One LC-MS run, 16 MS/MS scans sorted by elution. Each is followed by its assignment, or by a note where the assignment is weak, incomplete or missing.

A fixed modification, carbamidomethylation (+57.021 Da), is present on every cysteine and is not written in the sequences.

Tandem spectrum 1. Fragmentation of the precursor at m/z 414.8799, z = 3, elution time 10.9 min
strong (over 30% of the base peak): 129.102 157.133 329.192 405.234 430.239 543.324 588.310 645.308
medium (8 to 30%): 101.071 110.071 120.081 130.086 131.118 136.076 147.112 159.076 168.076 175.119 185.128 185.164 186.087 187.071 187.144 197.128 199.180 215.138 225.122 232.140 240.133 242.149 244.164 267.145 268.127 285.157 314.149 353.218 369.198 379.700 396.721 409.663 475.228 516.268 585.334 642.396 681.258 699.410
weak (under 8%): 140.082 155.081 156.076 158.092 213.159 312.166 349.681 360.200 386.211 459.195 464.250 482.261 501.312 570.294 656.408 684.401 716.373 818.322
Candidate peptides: {"IIVVHGSDSCR": "90%"}
Modifications: only the fixed ones; Theoretical neutral mass: 1241.6187 Da; Intensity explained: 15%; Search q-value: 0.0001; Precursor neutral mass: 1241.618 Da
Assignments: 110.07 H immonium; 158.09 y1-NH3; 168.08 y2 2+; 175.12 y1; 199.18 a2; 409.66 y7 2+; 459.20 y8 2+; 681.26 y6; 818.32 y7
Looks chimeric with: QGVLTPGR/2 at m/z 414.24, with 186.09 b2; 232.14 y2; 285.16 b3; 329.19 y3; 430.24 y4; 543.32 y5; 699.41 y7

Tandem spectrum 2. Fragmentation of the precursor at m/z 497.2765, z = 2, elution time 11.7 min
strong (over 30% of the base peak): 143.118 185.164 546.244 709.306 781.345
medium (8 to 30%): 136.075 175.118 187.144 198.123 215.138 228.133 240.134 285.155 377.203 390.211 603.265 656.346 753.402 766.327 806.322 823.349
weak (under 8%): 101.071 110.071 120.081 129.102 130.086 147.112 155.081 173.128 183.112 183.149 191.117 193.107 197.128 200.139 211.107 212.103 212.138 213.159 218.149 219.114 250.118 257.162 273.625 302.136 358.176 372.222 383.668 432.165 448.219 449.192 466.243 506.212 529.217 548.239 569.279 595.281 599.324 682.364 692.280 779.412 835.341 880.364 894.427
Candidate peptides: {"TIPLGEHAR": "45%", "TIPIGEHAR": "45%"}
Precursor neutral mass: 992.538 Da
Assignments under the best match: 110.07 H immonium; 175.12 y1; 187.14 a2; 197.13 b2-H2O; 215.14 b2; 390.21 y7 2+; 569.28 y5; 682.36 y6; 779.41 y7
Looks chimeric with: VIGEEYQR/2 at m/z 497.25, with 213.16 b2; 466.24 y3; 595.28 y4; 781.35 y6; 894.43 y7

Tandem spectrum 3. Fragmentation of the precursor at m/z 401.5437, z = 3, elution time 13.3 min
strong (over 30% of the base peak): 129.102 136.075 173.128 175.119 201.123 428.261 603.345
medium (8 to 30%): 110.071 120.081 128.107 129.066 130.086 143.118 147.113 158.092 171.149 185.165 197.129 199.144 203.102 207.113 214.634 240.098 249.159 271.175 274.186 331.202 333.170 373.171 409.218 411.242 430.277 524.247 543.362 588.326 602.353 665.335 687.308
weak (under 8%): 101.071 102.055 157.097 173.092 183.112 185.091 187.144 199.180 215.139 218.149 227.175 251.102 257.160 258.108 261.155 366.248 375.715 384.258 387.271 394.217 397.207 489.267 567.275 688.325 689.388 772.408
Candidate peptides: {"VTTEFNHINK": "90%"}
Modifications: none; Theoretical neutral mass: 1201.6091 Da; Intensity explained: 23%; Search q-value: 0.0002; Precursor neutral mass: 1201.609 Da
Assignments: 102.06 E immonium; 110.07 H immonium; 120.08 F immonium; 129.10 y1-H2O; 130.09 y1-NH3; 147.11 y1; 173.13 a2; 183.11 b2-H2O; 201.12 b2; 261.16 y2; 772.41 y6

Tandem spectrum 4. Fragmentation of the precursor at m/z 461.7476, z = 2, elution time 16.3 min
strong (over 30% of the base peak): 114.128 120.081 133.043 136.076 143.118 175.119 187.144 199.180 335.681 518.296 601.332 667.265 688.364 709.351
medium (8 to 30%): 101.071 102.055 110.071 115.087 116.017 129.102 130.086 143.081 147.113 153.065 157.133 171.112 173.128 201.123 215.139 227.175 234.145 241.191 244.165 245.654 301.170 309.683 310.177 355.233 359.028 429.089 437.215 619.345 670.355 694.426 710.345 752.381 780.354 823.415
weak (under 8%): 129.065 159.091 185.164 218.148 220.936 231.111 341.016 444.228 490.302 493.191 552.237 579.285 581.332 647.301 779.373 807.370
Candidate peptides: {"VAYEEAIK": "85%"}
Modifications: none; Theoretical neutral mass: 921.4807 Da; Intensity explained: 14%; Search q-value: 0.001; Precursor neutral mass: 921.481 Da
Assignments: 102.06 E immonium; 129.10 y1-H2O; 130.09 y1-NH3; 136.08 Y immonium; 143.12 a2; 147.11 y1; 171.11 b2; 752.38 y6; 823.42 y7

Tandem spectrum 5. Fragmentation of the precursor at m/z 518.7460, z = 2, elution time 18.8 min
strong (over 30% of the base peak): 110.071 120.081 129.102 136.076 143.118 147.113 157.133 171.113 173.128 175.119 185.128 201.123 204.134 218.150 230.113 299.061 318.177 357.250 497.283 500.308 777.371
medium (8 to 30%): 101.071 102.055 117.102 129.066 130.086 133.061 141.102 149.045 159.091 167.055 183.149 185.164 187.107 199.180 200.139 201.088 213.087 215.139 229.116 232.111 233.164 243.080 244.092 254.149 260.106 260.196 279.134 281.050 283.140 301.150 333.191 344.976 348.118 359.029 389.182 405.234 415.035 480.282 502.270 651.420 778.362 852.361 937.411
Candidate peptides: {"VCSSMDPLK": "90%"}
Modifications: only the fixed ones; Theoretical neutral mass: 1035.4729 Da; Intensity explained: 15%; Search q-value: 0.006; Precursor neutral mass: 1035.477 Da
Assignments: 129.10 y1-H2O; 130.09 y1-NH3; 147.11 y1; 232.11 a2; 260.11 b2; 260.20 y2; 357.25 y3; 937.41 y8

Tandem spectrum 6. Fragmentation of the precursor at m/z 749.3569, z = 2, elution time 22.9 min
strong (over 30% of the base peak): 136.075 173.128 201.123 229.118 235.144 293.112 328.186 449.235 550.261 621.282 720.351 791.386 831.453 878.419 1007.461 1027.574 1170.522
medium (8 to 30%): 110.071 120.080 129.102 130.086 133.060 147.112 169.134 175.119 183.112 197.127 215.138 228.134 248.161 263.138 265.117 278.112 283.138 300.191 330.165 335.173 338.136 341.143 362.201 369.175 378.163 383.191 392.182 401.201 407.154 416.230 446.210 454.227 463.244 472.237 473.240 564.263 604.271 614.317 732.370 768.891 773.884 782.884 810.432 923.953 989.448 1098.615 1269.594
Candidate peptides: {"LDVYESAVGDSNTK": "99%"}
Modifications: none; Theoretical neutral mass: 1496.6995 Da; Intensity explained: 62%; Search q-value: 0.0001; Precursor neutral mass: 1496.699 Da
Assignments: 129.10 y1-H2O; 130.09 y1-NH3; 136.08 Y immonium; 147.11 y1; 201.12 a2; 228.13 internal AVG; 229.12 b2; 235.14 internal VY-CO; 248.16 y2; 263.14 internal VY; 265.12 internal YE-CO; 293.11 internal YE; 300.19 a3; 328.19 b3; 362.20 y3; 378.16 internal DVY; 392.18 internal VYE; 449.24 y4; 473.24 b4-H2O; 564.26 y5; 621.28 y6; 720.35 y7; 791.39 y8; 878.42 y9; 989.45 y10-H2O; 1007.46 y10; 1170.52 y11; 1269.59 y12

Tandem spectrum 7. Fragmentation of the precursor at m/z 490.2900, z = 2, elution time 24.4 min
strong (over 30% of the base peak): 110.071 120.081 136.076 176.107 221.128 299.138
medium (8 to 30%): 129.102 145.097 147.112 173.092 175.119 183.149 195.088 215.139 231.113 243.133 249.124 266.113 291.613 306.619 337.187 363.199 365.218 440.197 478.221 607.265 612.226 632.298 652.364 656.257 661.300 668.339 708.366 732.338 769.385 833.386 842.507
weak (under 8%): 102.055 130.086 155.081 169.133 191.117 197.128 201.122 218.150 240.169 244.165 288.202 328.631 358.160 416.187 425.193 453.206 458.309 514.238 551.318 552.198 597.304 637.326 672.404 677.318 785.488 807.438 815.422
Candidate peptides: {"HGLVDAVIR": "90%"}
Modifications: none; Theoretical neutral mass: 978.5611 Da; Intensity explained: 12%; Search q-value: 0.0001; Precursor neutral mass: 978.565 Da
Assignments: 110.07 H immonium; 175.12 y1; 195.09 b2; 288.20 y2; 458.31 y4; 672.40 y6; 785.49 y7; 842.51 y8

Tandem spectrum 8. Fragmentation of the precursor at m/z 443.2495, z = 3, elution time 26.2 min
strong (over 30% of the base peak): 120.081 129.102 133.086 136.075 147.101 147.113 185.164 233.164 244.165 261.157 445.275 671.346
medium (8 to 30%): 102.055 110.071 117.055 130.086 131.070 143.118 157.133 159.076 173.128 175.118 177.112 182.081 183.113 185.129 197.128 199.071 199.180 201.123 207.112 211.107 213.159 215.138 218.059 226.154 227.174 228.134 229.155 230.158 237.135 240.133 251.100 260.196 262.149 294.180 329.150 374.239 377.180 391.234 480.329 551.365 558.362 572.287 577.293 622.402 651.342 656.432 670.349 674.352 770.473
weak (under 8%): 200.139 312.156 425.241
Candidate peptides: {"RLPLAAESLDSR": "90%"}
Modifications: none; Theoretical neutral mass: 1326.7256 Da; Intensity explained: 11%; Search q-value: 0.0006; Precursor neutral mass: 1326.727 Da
Assignments: 102.06 E immonium; 175.12 y1; 262.15 y2; 377.18 y3; 480.33 b4; 551.37 b5; 577.29 y5; 622.40 b6

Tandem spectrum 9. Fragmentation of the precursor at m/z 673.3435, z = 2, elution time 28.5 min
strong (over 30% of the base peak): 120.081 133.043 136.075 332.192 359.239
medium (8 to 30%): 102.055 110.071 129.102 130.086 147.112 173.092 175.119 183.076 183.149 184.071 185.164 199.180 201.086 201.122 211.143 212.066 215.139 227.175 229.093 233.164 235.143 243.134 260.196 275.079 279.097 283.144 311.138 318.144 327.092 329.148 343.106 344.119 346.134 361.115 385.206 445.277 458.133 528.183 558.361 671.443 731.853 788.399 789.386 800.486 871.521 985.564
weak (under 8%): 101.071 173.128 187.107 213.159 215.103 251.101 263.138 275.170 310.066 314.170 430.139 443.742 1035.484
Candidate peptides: {"EACNAEILIGGAK": "99%"}
Modifications: only the fixed ones; Theoretical neutral mass: 1344.6708 Da; Intensity explained: 37%; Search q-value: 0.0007; Protein: 3'-5' exonuclease domain-containing protein / K homology domain-containing protein / KH domain-containing protein (C24_LOCUS8835, A0A5S9X1J1); Position in protein: 300-312; Precursor neutral mass: 1344.672 Da
Assignments: 102.06 a1; 129.10 y1-H2O; 130.09 y1-NH3; 133.04 C(cam) immonium; 147.11 y1; 173.09 a2; 183.08 b2-H2O; 201.09 b2; 201.12 y2-NH3; 275.17 y3; 314.17 internal AEI; 332.19 y4; 343.11 b3-H2O; 361.12 b3; 445.28 y5; 458.13 b4-NH3; 528.18 b5-H2O; 558.36 y6; 671.44 y7; 800.49 y8; 871.52 y9; 985.56 y10

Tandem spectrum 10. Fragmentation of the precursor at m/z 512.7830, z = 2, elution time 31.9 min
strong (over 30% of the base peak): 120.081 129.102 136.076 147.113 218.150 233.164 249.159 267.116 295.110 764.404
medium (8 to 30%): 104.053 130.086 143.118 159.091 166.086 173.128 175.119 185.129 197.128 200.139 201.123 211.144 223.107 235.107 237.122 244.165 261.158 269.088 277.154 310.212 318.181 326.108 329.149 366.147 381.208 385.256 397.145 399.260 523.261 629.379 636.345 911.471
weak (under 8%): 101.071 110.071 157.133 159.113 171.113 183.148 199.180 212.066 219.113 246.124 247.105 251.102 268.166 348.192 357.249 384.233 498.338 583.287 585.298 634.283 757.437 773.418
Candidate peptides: {"LFGALGYQR": "99%"}
Modifications: none; Theoretical neutral mass: 1023.5502 Da; Intensity explained: 28%; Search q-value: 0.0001; Precursor neutral mass: 1023.551 Da
Assignments: 101.07 Q immonium; 120.08 F immonium; 136.08 Y immonium; 175.12 y1; 233.16 a2; 261.16 b2; 318.18 b3; 523.26 y4; 636.35 y5; 764.40 y7; 911.47 y8

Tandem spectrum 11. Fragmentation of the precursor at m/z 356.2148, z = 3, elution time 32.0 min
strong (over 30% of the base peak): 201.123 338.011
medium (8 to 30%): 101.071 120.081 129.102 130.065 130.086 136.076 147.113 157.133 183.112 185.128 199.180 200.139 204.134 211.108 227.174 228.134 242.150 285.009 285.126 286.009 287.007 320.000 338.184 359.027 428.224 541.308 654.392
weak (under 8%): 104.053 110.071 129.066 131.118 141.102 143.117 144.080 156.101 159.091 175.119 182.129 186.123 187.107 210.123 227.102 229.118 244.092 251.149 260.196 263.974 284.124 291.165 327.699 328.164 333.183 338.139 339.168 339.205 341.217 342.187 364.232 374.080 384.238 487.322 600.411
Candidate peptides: {"DLALIIHGSK": "98%"}
Modifications: none; Theoretical neutral mass: 1065.6182 Da; Intensity explained: 26%; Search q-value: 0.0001; Precursor neutral mass: 1065.623 Da
Assignments: 110.07 H immonium; 129.10 y1-H2O; 130.09 y1-NH3; 147.11 y1; 201.12 a2; 211.11 b2-H2O; 229.12 b2; 291.17 y3; 327.70 y6 2+; 364.23 internal IIH; 384.24 y7 2+; 428.22 y4; 541.31 y5; 654.39 y6

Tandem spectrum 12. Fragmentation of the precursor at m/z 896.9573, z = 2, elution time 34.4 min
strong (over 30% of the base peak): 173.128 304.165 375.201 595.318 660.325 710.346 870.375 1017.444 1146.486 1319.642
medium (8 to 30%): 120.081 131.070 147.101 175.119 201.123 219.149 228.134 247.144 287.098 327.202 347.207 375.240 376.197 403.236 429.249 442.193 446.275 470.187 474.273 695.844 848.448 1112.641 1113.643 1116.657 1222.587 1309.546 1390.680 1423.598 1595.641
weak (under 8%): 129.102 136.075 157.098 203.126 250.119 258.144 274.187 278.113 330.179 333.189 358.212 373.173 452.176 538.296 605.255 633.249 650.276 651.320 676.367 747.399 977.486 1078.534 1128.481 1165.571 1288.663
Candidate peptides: {"VFGVAPGSTETATLEASR": "98%"}
Modifications: none; Theoretical neutral mass: 1791.9003 Da; Intensity explained: 45%; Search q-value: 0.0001; Precursor neutral mass: 1791.900 Da
Assignments: 120.08 F immonium; 175.12 y1; 219.15 a2; 228.13 internal GVA; 247.14 b2; 304.17 b3; 333.19 y3; 375.20 internal FGVA; 375.24 a4; 403.24 b4; 446.28 a5; 474.27 b5; 651.32 y13-H2O 2+; 660.33 y13 2+; 676.37 y6; 695.84 y14 2+; 747.40 y7; 848.45 y8; 977.49 y9; 1078.53 y10; 1165.57 y11; 1222.59 y12; 1319.64 y13; 1390.68 y14

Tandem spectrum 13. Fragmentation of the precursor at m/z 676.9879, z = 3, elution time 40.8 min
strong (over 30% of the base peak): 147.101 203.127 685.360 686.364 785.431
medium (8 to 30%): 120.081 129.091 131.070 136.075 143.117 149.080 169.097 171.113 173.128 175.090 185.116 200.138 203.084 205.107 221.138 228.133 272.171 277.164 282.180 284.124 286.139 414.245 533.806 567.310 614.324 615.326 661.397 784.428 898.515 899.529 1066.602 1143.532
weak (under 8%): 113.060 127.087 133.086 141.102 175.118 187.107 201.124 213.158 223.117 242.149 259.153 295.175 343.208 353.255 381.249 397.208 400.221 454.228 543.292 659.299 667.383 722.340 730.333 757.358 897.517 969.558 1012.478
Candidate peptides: {"AMVDVAAEVGADAVAHGCTGK": "90%"}
Modifications: only the fixed ones; Theoretical neutral mass: 2027.9405 Da; Intensity explained: 6%; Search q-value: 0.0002; Precursor neutral mass: 2027.942 Da
Assignments: 175.09 a2; 187.11 y2-NH3; 203.08 b2; 659.30 y6; 730.33 y7; 757.36 y16 2+; 1143.53 y12

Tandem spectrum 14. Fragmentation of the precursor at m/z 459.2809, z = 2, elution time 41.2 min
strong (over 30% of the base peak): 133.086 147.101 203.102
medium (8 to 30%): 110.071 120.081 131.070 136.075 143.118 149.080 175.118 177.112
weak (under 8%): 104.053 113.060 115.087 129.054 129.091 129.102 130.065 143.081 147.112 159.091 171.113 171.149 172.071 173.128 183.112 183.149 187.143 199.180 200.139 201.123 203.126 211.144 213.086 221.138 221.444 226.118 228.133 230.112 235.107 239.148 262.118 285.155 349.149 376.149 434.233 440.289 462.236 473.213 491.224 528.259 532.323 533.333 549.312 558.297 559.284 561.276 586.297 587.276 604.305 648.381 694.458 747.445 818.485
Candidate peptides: {"VAVVNLFR": "90%"}
Modifications: none; Theoretical neutral mass: 916.5494 Da; Intensity explained: 11%; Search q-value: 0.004; Precursor neutral mass: 916.547 Da
Assignments: 120.08 F immonium; 143.12 a2; 171.11 b2; 175.12 y1; 549.31 y4; 648.38 y5; 747.45 y6; 818.49 y7

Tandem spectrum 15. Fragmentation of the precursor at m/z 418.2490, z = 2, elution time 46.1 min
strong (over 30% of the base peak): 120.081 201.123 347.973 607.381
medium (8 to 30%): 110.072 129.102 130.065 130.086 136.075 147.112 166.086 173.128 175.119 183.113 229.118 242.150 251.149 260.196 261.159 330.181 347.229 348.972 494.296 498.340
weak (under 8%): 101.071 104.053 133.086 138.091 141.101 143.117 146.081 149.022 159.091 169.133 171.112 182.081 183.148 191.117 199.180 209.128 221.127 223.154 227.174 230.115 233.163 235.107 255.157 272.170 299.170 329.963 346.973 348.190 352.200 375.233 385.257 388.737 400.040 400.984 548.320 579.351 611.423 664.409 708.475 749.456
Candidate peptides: {"DLLFSLK": "98%"}
Modifications: none; Theoretical neutral mass: 834.4851 Da; Intensity explained: 46%; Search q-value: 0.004; Precursor neutral mass: 834.483 Da
Assignments: 120.08 F immonium; 129.10 y1-H2O; 130.09 y1-NH3; 147.11 y1; 201.12 a2; 229.12 b2; 260.20 y2; 330.18 internal LFS-H2O; 347.23 y3; 348.19 internal LFS; 494.30 y4; 607.38 y5

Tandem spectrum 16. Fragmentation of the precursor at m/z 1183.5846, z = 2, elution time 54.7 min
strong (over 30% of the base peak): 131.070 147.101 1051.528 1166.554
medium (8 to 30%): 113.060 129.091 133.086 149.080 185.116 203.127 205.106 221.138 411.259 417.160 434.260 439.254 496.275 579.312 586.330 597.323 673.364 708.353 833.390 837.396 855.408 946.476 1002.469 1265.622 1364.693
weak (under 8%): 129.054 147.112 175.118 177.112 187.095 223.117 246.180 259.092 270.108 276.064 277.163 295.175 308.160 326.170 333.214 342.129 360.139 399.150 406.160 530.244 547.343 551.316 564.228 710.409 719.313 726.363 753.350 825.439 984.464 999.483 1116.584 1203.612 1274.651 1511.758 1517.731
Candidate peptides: {"[-17.0265]-QTLLGTEEFVVDPEDYITSVK": "99%"}
Modifications: cyclisation to pyroglutamate on the N-terminus; Theoretical neutral mass: 2365.1577 Da; Intensity explained: 45%; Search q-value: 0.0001; Precursor neutral mass: 2365.155 Da
Assignments: 147.11 y1; 246.18 y2; 259.09 internal EE; 308.16 b3-H2O; 326.17 b3; 333.21 y3; 342.13 internal DPE; 360.14 internal TEE; 406.16 internal EEF; 411.26 a4; 417.16 internal GTEE; 434.26 y4; 439.25 b4; 496.28 b5; 547.34 y5; 579.31 b6-H2O; 597.32 b6; 708.35 b7-H2O; 710.41 y6; 726.36 b7; 825.44 y7; 837.40 b8-H2O; 855.41 b8; 984.46 b9-H2O; 1002.47 b9; 1051.53 y9; 1166.55 y10; 1265.62 y11; 1364.69 y12; 1511.76 y13

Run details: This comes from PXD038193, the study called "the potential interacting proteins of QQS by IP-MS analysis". Source organism: Arabidopsis thaliana. Conditions of this sample: material: anthers; time: flower stage 12-15; genotype: QQS overexpression (35S:QQS-GFP); extract: anti-GFP immunoprecipitation. Protease: trypsin. Mass spectrometer LTQ, fragmentation HCD.